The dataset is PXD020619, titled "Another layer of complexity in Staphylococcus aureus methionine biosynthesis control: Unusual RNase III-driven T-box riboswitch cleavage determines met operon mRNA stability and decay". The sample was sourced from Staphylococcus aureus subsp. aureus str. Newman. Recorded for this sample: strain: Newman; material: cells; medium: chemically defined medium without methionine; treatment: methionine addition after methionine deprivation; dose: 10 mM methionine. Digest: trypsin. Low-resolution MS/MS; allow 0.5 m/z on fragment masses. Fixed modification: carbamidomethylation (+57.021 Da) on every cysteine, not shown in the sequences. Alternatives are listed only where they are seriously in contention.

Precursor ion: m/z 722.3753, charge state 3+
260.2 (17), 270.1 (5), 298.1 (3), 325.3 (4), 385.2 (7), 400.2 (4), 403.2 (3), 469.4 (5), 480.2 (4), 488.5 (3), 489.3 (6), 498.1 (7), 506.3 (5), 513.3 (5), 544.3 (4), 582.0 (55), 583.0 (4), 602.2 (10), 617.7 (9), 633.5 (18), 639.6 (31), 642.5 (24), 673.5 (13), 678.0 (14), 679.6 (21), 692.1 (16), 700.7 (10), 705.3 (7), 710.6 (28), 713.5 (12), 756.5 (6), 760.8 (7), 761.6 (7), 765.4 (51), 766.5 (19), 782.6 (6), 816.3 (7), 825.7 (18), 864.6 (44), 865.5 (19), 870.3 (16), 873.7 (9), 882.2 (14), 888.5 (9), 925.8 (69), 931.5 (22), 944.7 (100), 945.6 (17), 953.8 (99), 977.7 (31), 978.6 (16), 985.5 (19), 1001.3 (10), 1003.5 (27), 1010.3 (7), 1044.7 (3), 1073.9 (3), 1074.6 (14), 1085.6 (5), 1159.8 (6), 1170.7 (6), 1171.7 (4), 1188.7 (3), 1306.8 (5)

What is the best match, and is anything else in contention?
EWSLEKDDGKLVYNIDLK [confident]

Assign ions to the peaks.
260.2 → y2
298.1 → b2-18
385.2 → b3-18
403.2 → b3
488.5 → y4
489.3 → y8(2+)
582.0 → y10(2+)
617.7 → y16(3+)
639.6 → y11(2+)
642.5 → b11-18(2+)
679.6 → y17(3+)
692.1 → b12-18(2+)
765.4 → y6
766.5 → y6 iso1
782.6 → b13(2+)
825.7 → y14(2+)
864.6 → y7
865.5 → y7 iso1
882.2 → y15(2+)
888.5 → b7
925.8 → y16(2+)
944.7 → b16-18(2+)
953.8 → b16(2+)
977.7 → y8
978.6 → y8 iso1
985.5 → b8-18
1001.3 → b17-18(2+)
1003.5 → b8
1188.7 → b10

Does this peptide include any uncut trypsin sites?
Number missed: 2, directly after K6 and K10.

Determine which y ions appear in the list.
y2, y4, y6, y7, y8, y10, y11, y14, y15, y16 and y17.

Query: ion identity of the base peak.
m/z 944.7 is labelled b16-18(2+), which refers to the first 16 residues (EWSLEKDDGKLVYNID), charge 2+ after loss of water.

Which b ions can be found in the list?
b3, b7, b8, b10, b13 and b16.